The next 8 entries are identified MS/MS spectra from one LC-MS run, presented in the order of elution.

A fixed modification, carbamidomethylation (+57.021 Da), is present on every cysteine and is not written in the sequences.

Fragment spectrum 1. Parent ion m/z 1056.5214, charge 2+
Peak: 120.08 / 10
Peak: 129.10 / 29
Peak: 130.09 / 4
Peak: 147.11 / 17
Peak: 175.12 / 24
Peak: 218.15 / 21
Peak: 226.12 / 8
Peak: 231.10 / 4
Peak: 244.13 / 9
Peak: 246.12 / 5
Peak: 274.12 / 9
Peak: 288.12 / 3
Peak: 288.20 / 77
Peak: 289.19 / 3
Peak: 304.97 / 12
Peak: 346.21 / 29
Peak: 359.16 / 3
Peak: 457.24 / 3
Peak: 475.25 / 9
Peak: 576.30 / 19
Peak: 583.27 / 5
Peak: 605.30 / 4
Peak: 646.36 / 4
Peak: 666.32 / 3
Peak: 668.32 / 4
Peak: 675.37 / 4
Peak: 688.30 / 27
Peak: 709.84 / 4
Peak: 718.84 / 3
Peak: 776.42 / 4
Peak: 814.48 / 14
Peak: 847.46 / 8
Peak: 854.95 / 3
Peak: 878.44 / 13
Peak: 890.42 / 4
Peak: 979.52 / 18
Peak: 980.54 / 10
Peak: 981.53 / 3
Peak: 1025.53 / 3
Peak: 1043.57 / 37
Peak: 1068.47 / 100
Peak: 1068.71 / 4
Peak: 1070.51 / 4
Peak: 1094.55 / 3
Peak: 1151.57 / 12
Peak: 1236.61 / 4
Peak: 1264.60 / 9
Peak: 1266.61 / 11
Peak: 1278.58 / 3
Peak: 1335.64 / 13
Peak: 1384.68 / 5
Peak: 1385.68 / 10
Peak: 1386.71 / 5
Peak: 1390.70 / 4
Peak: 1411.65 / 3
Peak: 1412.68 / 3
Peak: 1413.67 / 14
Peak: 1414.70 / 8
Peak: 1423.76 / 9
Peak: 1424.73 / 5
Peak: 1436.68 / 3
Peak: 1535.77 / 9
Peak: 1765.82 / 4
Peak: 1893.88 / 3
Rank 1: SWEERPPADPVATVTEGAAK via the M+1 peak (firm, 99%)
Calculated mass: 2110.0331 Da
Organism: Mus musculus
Neutral mass: 2111.028 Da (M+1 peak)
Order taken from the database: S1-W2, E4-R5, P6-D9
Labelled peaks:
129.10 → y1-H2O
130.09 → y1-NH3
147.11 → y1
218.15 → y2
231.10 → internal TE
246.12 → a2
274.12 → b2
288.12 → internal TEG
289.19 → y3
346.21 → y4
359.16 → internal TEGA
457.24 → y5-H2O
475.25 → y5
576.30 → y6
583.27 → b10++
668.32 → b12++
675.37 → y7
688.30 → b5
709.84 → b13-H2O++
718.84 → b13++
776.42 → y8
847.46 → y9
854.95 → y17++
1043.57 → y11
1068.47 → b9
1264.60 → b11
1335.64 → b12
1423.76 → y15
1436.68 → b13
1535.77 → b14
1765.82 → b16
1893.88 → b18

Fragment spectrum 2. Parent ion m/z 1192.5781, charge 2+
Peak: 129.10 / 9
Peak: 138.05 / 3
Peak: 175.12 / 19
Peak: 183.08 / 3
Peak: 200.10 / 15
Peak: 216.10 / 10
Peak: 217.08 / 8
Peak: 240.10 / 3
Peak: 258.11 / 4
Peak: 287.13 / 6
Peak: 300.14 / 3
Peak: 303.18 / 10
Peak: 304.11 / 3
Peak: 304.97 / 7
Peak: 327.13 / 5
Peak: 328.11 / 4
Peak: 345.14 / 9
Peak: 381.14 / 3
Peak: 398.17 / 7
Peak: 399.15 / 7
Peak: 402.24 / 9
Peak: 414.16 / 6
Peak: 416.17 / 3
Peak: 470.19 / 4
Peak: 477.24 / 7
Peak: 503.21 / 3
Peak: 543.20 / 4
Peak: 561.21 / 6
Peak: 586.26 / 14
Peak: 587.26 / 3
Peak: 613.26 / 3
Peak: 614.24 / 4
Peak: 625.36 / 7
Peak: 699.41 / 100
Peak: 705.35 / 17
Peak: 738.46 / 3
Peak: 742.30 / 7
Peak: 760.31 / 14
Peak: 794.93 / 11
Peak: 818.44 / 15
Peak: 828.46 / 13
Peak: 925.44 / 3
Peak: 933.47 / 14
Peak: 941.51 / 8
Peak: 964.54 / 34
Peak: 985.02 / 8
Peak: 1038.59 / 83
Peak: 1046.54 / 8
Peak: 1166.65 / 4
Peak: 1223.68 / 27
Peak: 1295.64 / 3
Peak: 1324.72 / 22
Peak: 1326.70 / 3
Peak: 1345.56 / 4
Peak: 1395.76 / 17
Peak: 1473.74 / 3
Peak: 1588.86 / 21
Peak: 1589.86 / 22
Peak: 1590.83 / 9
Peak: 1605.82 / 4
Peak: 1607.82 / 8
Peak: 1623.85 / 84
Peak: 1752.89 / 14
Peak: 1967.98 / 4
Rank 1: AQSESQEPMATGQPLEPSLVQR via the M+1 peak (firm, 99%)
Calculated mass: 2382.1485 Da
Organism: Mus musculus
Neutral mass: 2383.142 Da (M+1 peak)
Order taken from the database: A1-Q2, P8-M9, P14-L15, P17-L19
Labelled peaks:
175.12 → y1
183.08 → b2-NH3
200.10 → b2
216.10 → internal QS
217.08 → internal SE
240.10 → internal QE-H2O
258.11 → internal QE
287.13 → b3
300.14 → internal PMA
303.18 → y2
304.11 → internal SES
345.14 → internal QSE
398.17 → b4-H2O
399.15 → b4-NH3
402.24 → y3
416.17 → b4
503.21 → b5
586.26 → internal PMATGQ
613.26 → b6-H2O
614.24 → b6-NH3
699.41 → y6
742.30 → b7-H2O
760.31 → b7
828.46 → y7
1038.59 → y9
1166.65 → y10
1223.68 → y11
1324.72 → y12
1345.56 → b13
1395.76 → y13
1605.82 → y15-H2O
1623.85 → y15
1752.89 → y16
1967.98 → y18

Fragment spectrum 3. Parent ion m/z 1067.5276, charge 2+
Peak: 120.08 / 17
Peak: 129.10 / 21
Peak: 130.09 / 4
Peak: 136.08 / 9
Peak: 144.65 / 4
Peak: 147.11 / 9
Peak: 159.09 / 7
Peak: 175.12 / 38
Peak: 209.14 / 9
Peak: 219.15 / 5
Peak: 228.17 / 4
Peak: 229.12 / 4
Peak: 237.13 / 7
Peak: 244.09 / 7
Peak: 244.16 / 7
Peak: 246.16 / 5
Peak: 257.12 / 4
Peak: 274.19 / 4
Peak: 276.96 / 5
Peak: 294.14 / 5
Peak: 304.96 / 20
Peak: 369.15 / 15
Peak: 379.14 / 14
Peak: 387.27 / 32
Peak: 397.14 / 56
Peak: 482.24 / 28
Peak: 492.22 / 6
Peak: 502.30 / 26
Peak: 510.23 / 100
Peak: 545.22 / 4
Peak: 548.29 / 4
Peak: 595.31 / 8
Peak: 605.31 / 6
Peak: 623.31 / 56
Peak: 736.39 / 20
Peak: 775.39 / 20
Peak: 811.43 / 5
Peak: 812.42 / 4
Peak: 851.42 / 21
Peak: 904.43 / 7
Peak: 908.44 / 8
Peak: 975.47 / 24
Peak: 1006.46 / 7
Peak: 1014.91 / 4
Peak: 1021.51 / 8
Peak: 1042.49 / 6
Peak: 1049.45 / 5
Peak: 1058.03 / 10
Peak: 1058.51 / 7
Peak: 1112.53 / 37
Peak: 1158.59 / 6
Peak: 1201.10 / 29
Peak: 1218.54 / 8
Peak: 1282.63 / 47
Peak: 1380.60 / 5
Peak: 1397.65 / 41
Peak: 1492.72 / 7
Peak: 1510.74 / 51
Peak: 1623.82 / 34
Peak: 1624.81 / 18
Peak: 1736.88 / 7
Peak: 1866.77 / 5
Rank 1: DGSHLIIDGLHAEASDDLVR via the M+1 peak (firm, 99%)
Calculated mass: 2132.0498 Da
Organism: Mus musculus
Neutral mass: 2133.041 Da (M+1 peak)
Order taken from the database: D1-H4, A14-D16
Labelled peaks:
175.12 → y1
229.12 → internal ID
274.19 → y2
369.15 → a4
379.14 → b4-H2O
387.27 → y3
397.14 → b4
482.24 → a5
492.22 → b5-H2O
502.30 → y4
510.23 → b5
605.31 → b6-H2O
623.31 → b6
736.39 → b7
775.39 → y7
812.42 → y15++
851.42 → b8
904.43 → y8
908.44 → b9
975.47 → y9
1058.03 → precursor-H2O++
1058.51 → precursor-NH3++
1112.53 → y10
1158.59 → b11
1282.63 → y12
1397.65 → y13
1492.72 → y14-H2O
1510.74 → y14
1623.82 → y15
1736.88 → y16

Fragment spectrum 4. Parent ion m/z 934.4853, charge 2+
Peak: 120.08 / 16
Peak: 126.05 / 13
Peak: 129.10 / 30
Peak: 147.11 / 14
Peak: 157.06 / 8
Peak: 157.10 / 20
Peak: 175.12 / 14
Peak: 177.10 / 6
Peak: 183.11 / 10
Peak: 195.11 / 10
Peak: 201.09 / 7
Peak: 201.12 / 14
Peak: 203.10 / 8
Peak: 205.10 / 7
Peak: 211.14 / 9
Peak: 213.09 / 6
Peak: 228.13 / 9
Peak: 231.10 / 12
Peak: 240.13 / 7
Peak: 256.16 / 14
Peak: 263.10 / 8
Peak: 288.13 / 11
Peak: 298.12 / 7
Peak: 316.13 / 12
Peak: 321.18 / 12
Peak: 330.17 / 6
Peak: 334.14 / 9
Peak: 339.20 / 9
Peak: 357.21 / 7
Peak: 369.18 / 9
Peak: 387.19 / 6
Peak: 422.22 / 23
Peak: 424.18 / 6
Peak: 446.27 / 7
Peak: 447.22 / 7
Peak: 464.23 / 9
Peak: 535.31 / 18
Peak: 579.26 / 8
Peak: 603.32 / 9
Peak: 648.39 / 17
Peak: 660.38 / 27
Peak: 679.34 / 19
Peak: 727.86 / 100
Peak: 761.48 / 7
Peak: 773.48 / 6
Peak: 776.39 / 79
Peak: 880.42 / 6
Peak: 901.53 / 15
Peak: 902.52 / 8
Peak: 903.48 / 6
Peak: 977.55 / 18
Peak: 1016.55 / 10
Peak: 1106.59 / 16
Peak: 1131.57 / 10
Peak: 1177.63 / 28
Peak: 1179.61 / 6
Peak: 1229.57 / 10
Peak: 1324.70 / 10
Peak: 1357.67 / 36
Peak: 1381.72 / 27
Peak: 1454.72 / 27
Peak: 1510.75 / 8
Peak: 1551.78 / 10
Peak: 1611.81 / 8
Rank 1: GVVTEGFAESEILLTSSK via the M+1 peak (firm, 99%)
Calculated mass: 1865.9622 Da
Organism: Mus musculus
Neutral mass: 1866.956 Da (M+1 peak)
Order taken from the database: G1-V2, S10-E11
Labelled peaks:
120.08 → F immonium
129.10 → a2
147.11 → y1
157.10 → b2
256.16 → b3
316.13 → internal EGF-H2O
321.18 → y3
330.17 → internal VTE
334.14 → internal EGF
339.20 → b4-H2O
357.21 → b4
387.19 → internal VTEG
422.22 → y4
535.31 → y5
648.39 → y6
761.48 → y7
977.55 → y9
1106.59 → y10
1177.63 → y11
1324.70 → y12
1381.72 → y13
1510.75 → y14
1611.81 → y15

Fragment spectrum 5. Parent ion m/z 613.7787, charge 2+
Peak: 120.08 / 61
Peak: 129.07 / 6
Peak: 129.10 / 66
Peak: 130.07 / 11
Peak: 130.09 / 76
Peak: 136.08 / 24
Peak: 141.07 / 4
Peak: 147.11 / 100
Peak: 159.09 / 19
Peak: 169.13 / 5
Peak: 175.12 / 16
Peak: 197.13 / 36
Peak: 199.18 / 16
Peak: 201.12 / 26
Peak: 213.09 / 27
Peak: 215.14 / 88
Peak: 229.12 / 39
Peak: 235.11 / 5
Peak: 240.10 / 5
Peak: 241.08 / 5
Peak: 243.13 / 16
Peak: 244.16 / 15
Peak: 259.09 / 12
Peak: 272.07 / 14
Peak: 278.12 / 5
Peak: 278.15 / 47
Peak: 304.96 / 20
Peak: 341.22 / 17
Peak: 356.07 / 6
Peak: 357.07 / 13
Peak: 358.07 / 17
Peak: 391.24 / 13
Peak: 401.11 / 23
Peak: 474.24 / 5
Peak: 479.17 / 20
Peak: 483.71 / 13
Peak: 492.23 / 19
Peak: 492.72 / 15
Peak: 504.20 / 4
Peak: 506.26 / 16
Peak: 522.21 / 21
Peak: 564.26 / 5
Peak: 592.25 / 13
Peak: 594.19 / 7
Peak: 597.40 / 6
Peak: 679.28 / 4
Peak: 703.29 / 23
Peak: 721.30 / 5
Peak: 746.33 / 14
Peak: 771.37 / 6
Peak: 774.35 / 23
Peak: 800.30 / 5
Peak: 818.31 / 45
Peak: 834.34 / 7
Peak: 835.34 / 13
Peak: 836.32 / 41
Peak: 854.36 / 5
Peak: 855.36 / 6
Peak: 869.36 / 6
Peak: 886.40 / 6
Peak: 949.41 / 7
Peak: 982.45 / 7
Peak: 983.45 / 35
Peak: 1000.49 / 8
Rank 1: ELPDLEDLMK and an aluminium ion in place of three protons (+23.958 Da), position not fixed by the fragments (good, 90%)
Organism: Mus musculus
Neutral mass: 1225.543 Da
Labelled peaks:
129.10 → y1-H2O
130.09 → y1-NH3
147.11 → y1
201.12 → internal DL-CO
215.14 → a2
229.12 → internal DL
243.13 → b2
278.15 → y2
391.24 → y3
479.17 → b4
483.71 → y8-H2O++
492.72 → y8++
506.26 → y4
564.26 → a5
592.25 → b5
594.19 → internal PD[Cation:Al]LED
703.29 → b6-H2O
721.30 → b6
818.31 → b7-H2O
836.32 → b7
869.36 → y7-H2O
949.41 → b8

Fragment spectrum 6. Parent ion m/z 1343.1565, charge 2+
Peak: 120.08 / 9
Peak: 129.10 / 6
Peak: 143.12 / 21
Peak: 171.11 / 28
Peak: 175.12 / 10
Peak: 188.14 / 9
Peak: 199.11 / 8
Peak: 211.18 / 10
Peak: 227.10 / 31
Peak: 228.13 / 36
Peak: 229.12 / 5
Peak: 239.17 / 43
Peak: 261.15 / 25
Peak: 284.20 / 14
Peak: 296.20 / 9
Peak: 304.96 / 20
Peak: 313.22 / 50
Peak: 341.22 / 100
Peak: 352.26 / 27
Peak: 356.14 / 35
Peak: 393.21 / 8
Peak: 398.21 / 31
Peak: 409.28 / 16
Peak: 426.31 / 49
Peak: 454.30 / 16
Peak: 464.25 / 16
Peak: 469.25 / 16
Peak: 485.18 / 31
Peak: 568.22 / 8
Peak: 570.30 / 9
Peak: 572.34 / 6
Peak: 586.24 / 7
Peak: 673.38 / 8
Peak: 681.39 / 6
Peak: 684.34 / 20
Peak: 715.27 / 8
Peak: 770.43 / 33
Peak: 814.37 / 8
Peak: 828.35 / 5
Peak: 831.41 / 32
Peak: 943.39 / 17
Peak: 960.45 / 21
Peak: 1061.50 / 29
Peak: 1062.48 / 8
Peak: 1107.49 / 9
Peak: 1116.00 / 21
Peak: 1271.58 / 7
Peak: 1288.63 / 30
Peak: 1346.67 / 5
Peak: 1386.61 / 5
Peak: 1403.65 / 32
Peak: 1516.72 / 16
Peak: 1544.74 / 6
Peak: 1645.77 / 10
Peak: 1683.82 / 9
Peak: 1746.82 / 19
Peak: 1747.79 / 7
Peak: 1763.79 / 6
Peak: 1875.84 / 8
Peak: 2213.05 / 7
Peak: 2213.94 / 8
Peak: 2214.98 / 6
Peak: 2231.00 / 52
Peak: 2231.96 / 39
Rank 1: GLLGLPEEETELDNLTEFNTAHNK via the M+1 peak (firm, 99%)
Calculated mass: 2683.2977 Da
Organism: Mus musculus
Neutral mass: 2684.298 Da (M+1 peak)
Order taken from the database: G1-L2, P6-E8, N14-L15, N23-K24
Labelled peaks:
120.08 → F immonium
129.10 → y1-H2O
143.12 → a2
171.11 → b2
199.11 → internal PE-CO
227.10 → internal PE
228.13 → internal NL
229.12 → internal LD
261.15 → y2
284.20 → b3
313.22 → a4
341.22 → b4
356.14 → internal PEE
398.21 → y3
426.31 → a5
454.30 → b5
469.25 → y4
570.30 → y5
684.34 → y6
715.27 → internal PEEETE
814.37 → y7-NH3
831.41 → y7
960.45 → y8
1061.50 → y9
1107.49 → y19-NH3++
1116.00 → y19++
1271.58 → y11-NH3
1288.63 → y11
1386.61 → y12-NH3
1403.65 → y12
1516.72 → y13
1645.77 → y14
1746.82 → y15
1875.84 → y16
2213.94 → y19-NH3
2231.00 → y19

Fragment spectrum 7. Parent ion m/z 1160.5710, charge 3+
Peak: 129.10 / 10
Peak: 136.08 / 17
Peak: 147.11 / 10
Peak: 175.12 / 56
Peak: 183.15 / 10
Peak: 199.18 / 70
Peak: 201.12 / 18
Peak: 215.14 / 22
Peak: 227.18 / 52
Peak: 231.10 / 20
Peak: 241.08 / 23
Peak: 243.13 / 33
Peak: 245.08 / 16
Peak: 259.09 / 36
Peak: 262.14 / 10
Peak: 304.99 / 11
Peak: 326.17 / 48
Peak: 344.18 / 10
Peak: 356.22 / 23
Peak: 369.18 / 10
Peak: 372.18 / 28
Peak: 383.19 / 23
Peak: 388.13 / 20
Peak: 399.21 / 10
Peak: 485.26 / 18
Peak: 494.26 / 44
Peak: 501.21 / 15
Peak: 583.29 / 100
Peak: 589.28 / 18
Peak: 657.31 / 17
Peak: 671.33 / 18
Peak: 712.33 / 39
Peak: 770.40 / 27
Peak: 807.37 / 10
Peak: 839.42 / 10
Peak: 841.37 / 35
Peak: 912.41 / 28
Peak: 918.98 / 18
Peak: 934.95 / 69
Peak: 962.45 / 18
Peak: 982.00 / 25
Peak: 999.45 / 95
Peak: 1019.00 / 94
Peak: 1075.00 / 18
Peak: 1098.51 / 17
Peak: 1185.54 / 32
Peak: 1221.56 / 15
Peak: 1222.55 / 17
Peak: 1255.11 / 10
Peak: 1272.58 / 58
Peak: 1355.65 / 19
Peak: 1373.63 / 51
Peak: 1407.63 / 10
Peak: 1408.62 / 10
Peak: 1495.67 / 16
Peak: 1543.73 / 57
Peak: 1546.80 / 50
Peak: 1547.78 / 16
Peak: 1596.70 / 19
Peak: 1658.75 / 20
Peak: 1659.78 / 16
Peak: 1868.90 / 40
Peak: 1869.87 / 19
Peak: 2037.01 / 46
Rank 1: LLEEEGVSLTELEPAPLDGLTSSVSAEEPSSHR via the M+1 peak (firm, 99%)
Calculated mass: 3477.6999 Da
Organism: Mus musculus
Neutral mass: 3478.691 Da (M+1 peak)
Order taken from the database: E5-G6, S8-L9, T10-E13, P14-A15, P16-L17, G19-L20, P29-S30, S31-H32
Labelled peaks:
175.12 → y1
199.18 → a2
201.12 → internal SL
215.14 → internal LT
227.18 → b2
231.10 → internal TE
241.08 → internal EE-H2O
243.13 → internal LE
259.09 → internal EE
326.17 → internal PLD
344.18 → internal LTE
356.22 → b3
372.18 → internal LEE
383.19 → internal PLDG
388.13 → internal EEE
399.21 → y3
485.26 → b4
494.26 → internal PAPLD
583.29 → y5
671.33 → b6
712.33 → y6
770.40 → b7
839.42 → b8-H2O
841.37 → y7
912.41 → y8
934.95 → y18++
999.45 → y9
1019.00 → y20++
1075.00 → y21-NH3++
1098.51 → y10
1185.54 → y11
1255.11 → y24++
1272.58 → y12
1373.63 → y13
1543.73 → y15
1658.75 → y16
1868.90 → y18
2037.01 → y20

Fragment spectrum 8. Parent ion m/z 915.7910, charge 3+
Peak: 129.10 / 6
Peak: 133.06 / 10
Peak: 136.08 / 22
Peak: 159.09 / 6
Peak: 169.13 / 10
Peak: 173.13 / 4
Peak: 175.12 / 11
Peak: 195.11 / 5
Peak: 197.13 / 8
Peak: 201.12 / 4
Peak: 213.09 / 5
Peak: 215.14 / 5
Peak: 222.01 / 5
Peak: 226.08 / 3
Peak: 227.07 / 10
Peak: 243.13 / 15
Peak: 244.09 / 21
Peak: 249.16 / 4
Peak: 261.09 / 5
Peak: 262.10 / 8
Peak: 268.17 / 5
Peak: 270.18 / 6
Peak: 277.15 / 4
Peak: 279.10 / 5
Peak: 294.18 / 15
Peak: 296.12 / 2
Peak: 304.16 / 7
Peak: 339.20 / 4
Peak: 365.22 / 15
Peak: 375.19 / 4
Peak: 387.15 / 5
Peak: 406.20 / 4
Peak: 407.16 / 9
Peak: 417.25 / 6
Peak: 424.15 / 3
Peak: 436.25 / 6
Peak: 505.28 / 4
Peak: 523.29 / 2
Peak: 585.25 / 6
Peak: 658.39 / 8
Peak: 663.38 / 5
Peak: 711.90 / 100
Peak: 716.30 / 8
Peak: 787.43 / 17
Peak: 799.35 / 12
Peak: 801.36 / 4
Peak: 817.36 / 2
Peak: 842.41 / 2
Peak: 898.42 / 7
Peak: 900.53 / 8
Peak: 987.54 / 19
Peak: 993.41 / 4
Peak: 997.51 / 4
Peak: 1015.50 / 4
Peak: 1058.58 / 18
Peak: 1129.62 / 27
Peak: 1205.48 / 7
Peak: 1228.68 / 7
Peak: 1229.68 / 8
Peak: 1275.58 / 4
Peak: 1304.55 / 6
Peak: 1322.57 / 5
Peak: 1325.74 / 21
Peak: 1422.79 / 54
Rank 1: YDQPSN[Deamidated]SSLETVPPVAASIEQLLER via the M+1 peak (good, 90%)
Calculated mass: 2743.3552 Da
Organism: Mus musculus
Neutral mass: 2744.351 Da (M+1 peak)
Order taken from the database: Y1-D2, P4-L9, E10-V12, S18-I19, Q21-L22
Labelled peaks:
136.08 → Y immonium
169.13 → internal VP-CO
173.13 → internal SL-CO
175.12 → y1
195.11 → internal PP
197.13 → internal VP
201.12 → internal SL
215.14 → internal LE-CO
243.13 → internal LE
244.09 → internal DQ
261.09 → b2-H2O
268.17 → internal PVA
279.10 → b2
294.18 → internal VPP
304.16 → y2
339.20 → internal PVAA
365.22 → internal PPVA
387.15 → internal PSN[Deamidated]S
407.16 → b3
417.25 → y3
436.25 → internal PPVAA
523.29 → internal PPVAAS
658.39 → y5
663.38 → y12++
711.90 → y13++
787.43 → y6
987.54 → y8
993.41 → b9
1058.58 → y9
1129.62 → y10
1205.48 → b11-H2O
1228.68 → y11
1229.68 → y11 isotope
1304.55 → b12-H2O
1322.57 → b12
1325.74 → y12
1422.79 → y13

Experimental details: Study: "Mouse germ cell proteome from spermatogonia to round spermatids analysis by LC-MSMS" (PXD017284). This sample is of Mus musculus origin. Sample conditions: material: male germ cells; time: round spermatids; fraction: fraction 1. Peptides were produced with trypsin as the protease. These are HCD spectra acquired on Q Exactive HF.